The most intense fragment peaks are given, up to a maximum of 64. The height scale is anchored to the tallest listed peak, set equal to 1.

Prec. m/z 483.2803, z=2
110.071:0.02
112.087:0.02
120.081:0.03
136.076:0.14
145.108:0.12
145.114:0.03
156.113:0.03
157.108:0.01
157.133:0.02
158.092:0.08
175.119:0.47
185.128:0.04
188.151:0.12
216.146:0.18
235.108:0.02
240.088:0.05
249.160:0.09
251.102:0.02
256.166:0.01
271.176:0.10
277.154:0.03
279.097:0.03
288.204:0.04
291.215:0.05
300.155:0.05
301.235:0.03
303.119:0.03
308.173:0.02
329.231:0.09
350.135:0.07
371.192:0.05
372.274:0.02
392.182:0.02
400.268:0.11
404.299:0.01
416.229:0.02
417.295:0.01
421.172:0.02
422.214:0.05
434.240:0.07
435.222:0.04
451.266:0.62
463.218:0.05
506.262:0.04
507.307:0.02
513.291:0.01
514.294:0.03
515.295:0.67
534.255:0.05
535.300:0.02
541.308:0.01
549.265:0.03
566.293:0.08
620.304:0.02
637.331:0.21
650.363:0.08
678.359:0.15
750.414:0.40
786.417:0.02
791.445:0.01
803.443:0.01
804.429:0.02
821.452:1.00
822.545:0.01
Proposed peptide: (+144.10)-ALADYIR
Assignment confidence: 0.50
Runners-up: (+144.10)-AIADYLR (confidence 0.50)
Mass alone cannot separate the I and L versions.
Neutral mass: 964.546 Da
Marked peaks for the leading candidate:
m/z 112.087: immonium R-NH3
m/z 136.076: immonium Y
m/z 145.108: whole tag
m/z 157.108: y1-H2O
m/z 157.133: internal LA-CO
m/z 158.092: y1-NH3
m/z 175.119: y1
m/z 185.128: internal LA
m/z 188.151: a1
m/z 216.146: b1
m/z 249.160: internal YI-CO
m/z 251.102: internal DY-CO
m/z 271.176: y2-NH3
m/z 277.154: internal YI
m/z 279.097: internal DY
m/z 288.204: y2
m/z 300.155: internal LAD
m/z 301.235: a2
m/z 329.231: b2
m/z 350.135: internal ADY
m/z 372.274: a3
m/z 392.182: internal DYI
m/z 400.268: b3
m/z 434.240: y3-NH3
m/z 451.266: y3
m/z 463.218: internal LADY
m/z 515.295: b4
m/z 549.265: y4-NH3
m/z 566.293: y4
m/z 620.304: y5-NH3
m/z 637.331: y5
m/z 650.363: a5
m/z 678.359: b5
m/z 750.414: y6
m/z 791.445: b6

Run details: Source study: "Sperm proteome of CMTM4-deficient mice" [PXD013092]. Sample from Mus musculus. Proteolytic enzyme: trypsin. The instrument was Q Exactive.